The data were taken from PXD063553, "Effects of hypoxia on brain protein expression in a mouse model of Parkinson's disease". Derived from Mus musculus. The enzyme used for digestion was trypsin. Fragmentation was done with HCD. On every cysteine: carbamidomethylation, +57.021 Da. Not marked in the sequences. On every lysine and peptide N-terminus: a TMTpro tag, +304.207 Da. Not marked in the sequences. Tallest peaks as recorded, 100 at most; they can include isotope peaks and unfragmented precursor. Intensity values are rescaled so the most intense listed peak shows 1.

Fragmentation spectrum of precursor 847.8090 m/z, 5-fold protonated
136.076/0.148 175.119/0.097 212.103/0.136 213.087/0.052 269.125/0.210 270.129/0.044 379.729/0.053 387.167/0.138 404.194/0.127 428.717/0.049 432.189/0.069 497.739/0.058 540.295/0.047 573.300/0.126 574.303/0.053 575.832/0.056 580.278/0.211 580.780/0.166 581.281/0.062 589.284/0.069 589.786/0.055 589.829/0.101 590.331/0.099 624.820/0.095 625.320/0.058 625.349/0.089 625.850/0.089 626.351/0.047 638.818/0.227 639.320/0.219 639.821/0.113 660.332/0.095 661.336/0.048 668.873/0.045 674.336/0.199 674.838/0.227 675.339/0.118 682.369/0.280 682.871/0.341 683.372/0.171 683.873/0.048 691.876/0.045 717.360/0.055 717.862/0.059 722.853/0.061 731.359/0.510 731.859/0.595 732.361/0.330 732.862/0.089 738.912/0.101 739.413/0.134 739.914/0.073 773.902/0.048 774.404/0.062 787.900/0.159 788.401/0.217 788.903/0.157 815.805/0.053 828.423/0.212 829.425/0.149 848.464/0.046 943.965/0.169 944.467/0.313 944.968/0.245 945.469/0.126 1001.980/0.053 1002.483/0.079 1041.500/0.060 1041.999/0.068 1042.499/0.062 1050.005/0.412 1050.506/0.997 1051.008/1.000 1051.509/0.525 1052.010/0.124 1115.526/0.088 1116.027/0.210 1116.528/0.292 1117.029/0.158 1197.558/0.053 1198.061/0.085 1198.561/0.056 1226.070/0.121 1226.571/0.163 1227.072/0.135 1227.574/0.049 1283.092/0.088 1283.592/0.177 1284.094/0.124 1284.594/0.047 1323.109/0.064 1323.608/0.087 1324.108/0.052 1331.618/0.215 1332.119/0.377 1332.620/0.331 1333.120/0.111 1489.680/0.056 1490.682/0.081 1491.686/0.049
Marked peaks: y1 at 175.119 | y5 at 573.300 | y6 at 660.332 | y8 at 828.423 | y10 at 1002.483 | y15 at 1489.680 | y18^2 at 943.965 | y20^2 at 1050.005 | y21^2 at 1115.526 | b4^2 at 428.717 | b7^2 at 589.284 | b8^2 at 638.818 | b9^2 at 674.336 | b11^2 at 787.900 | y20-NH3^2 at 1041.500 | b4-H3PO4^2 at 379.729 | b7-H3PO4^2 at 540.295 | b7-H2O^2 at 580.278 | b8-H3PO4^2 at 589.829 | b9-H3PO4^2 at 625.349 | b10-H3PO4^2 at 682.369 | b11-H3PO4^2 at 738.912 | int(PN) at 212.103 | int(PD) at 213.087 | int(PNG) at 269.125 | int(PNGY) at 432.189 | Y immonium at 136.076 | int(PNG) M+1 at 270.129 | y5 M+1 at 574.303 | b7-H2O^2 M+1 at 580.780 | b7-H2O^2 M+2 at 581.281 | b7^2 M+1 at 589.786 | b8-H3PO4^2 M+1 at 590.331 | b9-H3PO4^2 M+1 at 625.850 | b9-H3PO4^2 M+2 at 626.351 | b8^2 M+1 at 639.320 | b8^2 M+2 at 639.821 | y6 M+1 at 661.336 | b9^2 M+1 at 674.838 | b9^2 M+2 at 675.339 | b10-H3PO4^2 M+1 at 682.871 | b10-H3PO4^2 M+2 at 683.372 | b10-H3PO4^2 M+3 at 683.873 | b11-H3PO4^2 M+1 at 739.413 | b11-H3PO4^2 M+2 at 739.914 | b11^2 M+1 at 788.401 | b11^2 M+2 at 788.903 | y8 M+1 at 829.425 | y18^2 M+1 at 944.467 | y18^2 M+2 at 944.968 | y18^2 M+3 at 945.469 | y20-NH3^2 M+1 at 1041.999 | y20-NH3^2 M+2 at 1042.499 | y20^2 M+1 at 1050.506 | y20^2 M+2 at 1051.008 | y20^2 M+3 at 1051.509 | y21^2 M+1 at 1116.027 | y21^2 M+2 at 1116.528 | y21^2 M+3 at 1117.029 | y15 M+1 at 1490.682 | y15 M+2 at 1491.686
Leading candidate: RLS[+79.9663]DSSFVANLPNGYMPDLQRPESSSSSPASPATER (99%)
PTMs: phosphorylation on S3
Calculated monoisotopic mass: 4233.9963 Da
Mass error: +2.9 ppm
Bond coverage: 14 of 35
Protein match: Synapsin-3 (Syn3, Q8JZP2)
Location: 7-42
Taxon: Mus musculus
Order not shown by the fragments: R1-D4, S5-F7, N10-L11, P12-Y15, P17-D18, L19-R21, P22-S26, P29-A30, P32-E35